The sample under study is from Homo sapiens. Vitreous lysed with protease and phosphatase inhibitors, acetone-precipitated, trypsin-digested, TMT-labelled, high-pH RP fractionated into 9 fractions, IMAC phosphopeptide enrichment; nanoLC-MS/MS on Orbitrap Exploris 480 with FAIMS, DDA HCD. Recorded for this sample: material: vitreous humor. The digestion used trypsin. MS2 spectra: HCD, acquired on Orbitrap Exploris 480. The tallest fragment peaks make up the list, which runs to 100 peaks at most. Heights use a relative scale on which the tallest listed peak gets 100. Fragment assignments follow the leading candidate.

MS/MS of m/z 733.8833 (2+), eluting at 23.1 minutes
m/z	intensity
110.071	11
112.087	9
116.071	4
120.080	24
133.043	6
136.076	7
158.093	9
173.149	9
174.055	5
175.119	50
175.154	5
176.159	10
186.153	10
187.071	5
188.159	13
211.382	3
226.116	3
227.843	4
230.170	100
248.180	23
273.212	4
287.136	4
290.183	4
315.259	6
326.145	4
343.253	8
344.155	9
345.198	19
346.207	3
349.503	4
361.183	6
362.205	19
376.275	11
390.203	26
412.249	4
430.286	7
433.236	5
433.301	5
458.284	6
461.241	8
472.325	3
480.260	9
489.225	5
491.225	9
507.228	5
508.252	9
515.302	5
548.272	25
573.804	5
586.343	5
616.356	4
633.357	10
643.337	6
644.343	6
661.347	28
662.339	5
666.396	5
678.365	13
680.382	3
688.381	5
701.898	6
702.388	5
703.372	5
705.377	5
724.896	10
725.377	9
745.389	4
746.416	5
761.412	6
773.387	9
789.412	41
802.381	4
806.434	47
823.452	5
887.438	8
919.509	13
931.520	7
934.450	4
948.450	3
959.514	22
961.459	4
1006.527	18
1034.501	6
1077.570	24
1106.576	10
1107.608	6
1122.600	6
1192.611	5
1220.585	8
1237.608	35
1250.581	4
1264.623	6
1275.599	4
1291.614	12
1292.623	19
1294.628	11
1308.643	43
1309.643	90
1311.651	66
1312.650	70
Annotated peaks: 175.12 (y1) | 361.18 (y3) | 508.25 (y4) | 678.37 (y5) | 919.51 (y7) | 1006.53 (y8) | 1077.57 (y9) | 390.20 (b1) | 461.24 (b2) | 548.27 (b3) | 661.35 (b4) | 789.41 (b5) | 959.51 (b6) | 480.26 (b6²⁺) | 1106.58 (b7) | 158.09 (y1-NH3) | 287.14 (y2-NH3) | 344.16 (y3-NH3) | 491.23 (y4-NH3) | 643.34 (b4-H2O) | 573.80 (b8-NH3²⁺) | 1275.60 (b9-NH3) | 362.21 (a1) | 433.24 (a2) | 633.36 (a4) | 931.52 (a6) | 725.38 (precursor-NH3²⁺) | 112.09 (imm. R-NH3) | 120.08 (imm. F) | 133.04 (imm. C(cam)) | 230.17 (whole tag)
Matches: {"[TMT6plex]-C[Carbamidomethyl]ASLQK[Acetyl]FGER": "45%", "[TMT6plex]-C[Carbamidomethyl]ASIQK[Acetyl]FGER": "45%"}
Neutral mass: 1465.752 Da